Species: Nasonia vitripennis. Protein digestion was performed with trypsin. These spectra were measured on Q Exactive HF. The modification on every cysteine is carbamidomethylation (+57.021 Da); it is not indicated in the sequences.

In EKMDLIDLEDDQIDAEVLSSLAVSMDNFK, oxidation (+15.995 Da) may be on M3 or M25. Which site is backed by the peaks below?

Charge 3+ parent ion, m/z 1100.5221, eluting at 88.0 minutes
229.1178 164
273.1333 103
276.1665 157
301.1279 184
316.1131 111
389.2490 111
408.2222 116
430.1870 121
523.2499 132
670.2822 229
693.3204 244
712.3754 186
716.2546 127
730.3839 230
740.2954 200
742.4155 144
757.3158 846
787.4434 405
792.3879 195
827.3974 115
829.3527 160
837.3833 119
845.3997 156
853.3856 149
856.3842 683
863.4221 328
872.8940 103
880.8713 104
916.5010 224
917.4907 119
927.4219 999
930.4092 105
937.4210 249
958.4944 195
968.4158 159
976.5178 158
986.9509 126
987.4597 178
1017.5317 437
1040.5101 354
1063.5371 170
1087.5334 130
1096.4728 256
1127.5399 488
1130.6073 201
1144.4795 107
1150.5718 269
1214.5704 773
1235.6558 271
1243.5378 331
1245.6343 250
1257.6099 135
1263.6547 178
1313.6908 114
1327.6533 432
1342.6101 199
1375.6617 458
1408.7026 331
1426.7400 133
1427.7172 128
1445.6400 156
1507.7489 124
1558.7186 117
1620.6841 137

Ion evidence (y6 at 757.3158, y8 at 927.4219 and y11 at 1214.5704) fits M25, not M3. The answer is M25, corresponding to EKMDLIDLEDDQIDAEVLSSLAVSM[+15.9949]DNFK.

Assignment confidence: 99%
Identified fragments: {"229.1178": "int DL", "316.1131": "int DAE", "408.2222": "y3", "523.2499": "y4", "670.2822": "y5", "693.3204": "y6-CH4SO", "712.3754": "b6-H2O", "730.3839": "b6", "740.2954": "y6-NH3", "757.3158": "y6", "792.3879": "y7-CH4SO", "827.3974": "b7-H2O", "837.3833": "b14++", "845.3997": "b7", "856.3842": "y7", "863.4221": "y8-CH4SO", "872.8940": "b15++", "927.4219": "y8", "937.4210": "b16++", "958.4944": "b8", "986.9509": "b17++", "987.4597": "b17++ isotope", "1040.5101": "y9", "1063.5371": "y10-CH4SO", "1087.5334": "b9", "1127.5399": "y10", "1150.5718": "y11-CH4SO", "1214.5704": "y11", "1263.6547": "y12-CH4SO", "1327.6533": "y12", "1408.7026": "y13-H2O", "1426.7400": "y13", "1445.6400": "b12", "1558.7186": "b13"}